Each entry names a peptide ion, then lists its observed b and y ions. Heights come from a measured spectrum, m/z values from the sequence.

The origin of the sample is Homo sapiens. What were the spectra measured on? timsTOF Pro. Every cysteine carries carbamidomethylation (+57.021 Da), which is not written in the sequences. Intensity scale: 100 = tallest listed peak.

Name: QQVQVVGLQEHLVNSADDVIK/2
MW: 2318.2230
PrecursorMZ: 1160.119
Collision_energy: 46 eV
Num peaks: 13
356.193 80 b3
359.265 56 y3
474.292 51 y4
484.251 44 b4
583.320 100 b5
589.319 73 y5
660.356 36 y6
682.388 10 b6
739.410 28 b7
747.388 12 y7
861.431 30 y8
960.500 12 y9
1073.584 44 y10

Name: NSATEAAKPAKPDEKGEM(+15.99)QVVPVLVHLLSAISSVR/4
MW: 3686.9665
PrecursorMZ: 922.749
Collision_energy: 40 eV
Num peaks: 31
374.167 47 b4
448.251 61 y4
541.819 76 y10 2+
561.336 43 y5
574.247 71 b6
591.354 19 y11 2+
632.373 54 y6
641.325 41 b13 2+
645.284 10 b7
647.896 93 y12 2+
719.405 46 y7
769.894 77 b15 2+
773.379 21 b8
795.490 10 y15 2+
832.489 100 y8
845.025 49 y16 2+
862.926 34 b17 2+
909.054 61 y17 2+
945.573 25 y9
1050.007 77 b20 2+
1069.564 40 b11
1075.604 56 y20 2+
1082.632 23 y10
1099.542 76 b21 2+
1139.651 50 y21 2+
1166.616 62 b12
1181.700 25 y11
1197.602 54 b23 2+
1254.144 45 b24 2+
1281.643 9 b13
1303.678 38 b25 2+

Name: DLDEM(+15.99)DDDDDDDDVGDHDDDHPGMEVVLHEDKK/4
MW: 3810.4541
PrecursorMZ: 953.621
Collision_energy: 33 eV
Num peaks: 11
229.118 53 b2
344.145 41 b3
473.188 39 b4
620.223 53 b5
691.361 55 y12 2+
735.250 10 b6
769.420 52 y6
874.917 100 y15 2+
965.304 33 b8
1086.984 57 y19 2+
1136.519 35 y20 2+

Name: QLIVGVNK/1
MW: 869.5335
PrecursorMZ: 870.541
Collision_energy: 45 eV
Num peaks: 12
242.150 61 b2
261.156 51 y2
355.234 72 b3
360.224 23 y3
417.246 86 y4
454.302 93 b4
511.324 45 b5
516.314 100 y5
610.392 57 b6
629.398 51 y6
724.435 15 b7
742.482 20 y7

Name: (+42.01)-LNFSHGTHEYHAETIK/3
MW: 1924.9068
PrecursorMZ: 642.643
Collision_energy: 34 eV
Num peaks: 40
260.197 36 y2
270.145 42 b2
349.695 32 y6 2+
361.245 51 y3
400.190 12 b7 2+
417.213 34 b3
431.227 21 y7 2+
468.720 18 b8 2+
490.287 52 y4
495.748 30 y8 2+
504.245 15 b4
533.241 20 b9 2+
561.324 52 y5
564.278 62 y9 2+
614.773 20 b10 2+
614.801 4 y10 2+
641.304 7 b5
643.312 100 y11 2+
683.302 32 b11 2+
698.326 10 b6
698.383 81 y6
711.842 87 y12 2+
718.821 32 b12 2+
755.358 66 y13 2+
783.342 11 b13 2+
799.373 36 b7
828.892 80 y14 2+
833.866 12 b14 2+
861.446 38 y7
885.913 53 y15 2+
890.408 30 b15 2+
936.432 11 b8
990.489 18 y8
1065.475 8 b9
1127.548 25 y9
1228.538 9 b10
1228.596 4 y10
1285.617 26 y11
1422.676 7 y12
1509.708 3 y13

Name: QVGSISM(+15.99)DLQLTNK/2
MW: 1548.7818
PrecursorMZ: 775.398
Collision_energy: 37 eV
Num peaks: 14
228.134 88 b2
261.156 57 y2
285.156 48 b3
362.203 74 y3
475.287 81 y4
485.272 83 b5
603.346 100 y5
716.430 98 y6
831.457 17 y7
834.366 50 b8
947.450 71 b9
1065.525 60 y9
1178.609 64 y10
1322.662 84 y12

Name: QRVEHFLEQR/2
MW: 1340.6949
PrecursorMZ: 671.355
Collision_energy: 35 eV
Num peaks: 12
303.178 100 y2
432.220 38 y3
513.278 29 b4
545.304 23 y4
650.337 26 b5
692.373 18 y5
797.405 23 b6
829.432 21 y6
910.489 6 b7
958.474 21 y7
1039.532 28 b8
1057.542 4 y8

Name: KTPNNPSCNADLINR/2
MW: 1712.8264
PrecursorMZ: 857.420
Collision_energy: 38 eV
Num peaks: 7
515.330 100 y4
630.357 97 y5
701.394 83 y6
1013.447 68 b9
1159.552 86 y10
1199.511 58 b11
1273.595 32 y11

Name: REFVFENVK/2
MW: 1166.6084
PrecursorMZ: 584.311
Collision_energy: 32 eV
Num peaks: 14
246.181 28 y2
286.151 17 b2
360.224 20 y3
433.219 32 b3
489.267 11 y4
532.288 100 b4
636.335 46 y5
679.356 73 b5
735.404 34 y6
808.399 82 b6
882.472 21 y7
922.442 83 b7
1011.515 24 y8
1021.510 25 b8

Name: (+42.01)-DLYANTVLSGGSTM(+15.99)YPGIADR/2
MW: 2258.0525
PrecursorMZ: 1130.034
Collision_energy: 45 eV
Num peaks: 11
290.146 64 y2
361.183 61 y3
474.267 27 y4
531.289 45 y5
628.341 100 y6
791.405 65 y7
938.440 18 y8
1019.504 5 b9
1039.488 12 y9
1076.526 37 b10
1440.679 23 y14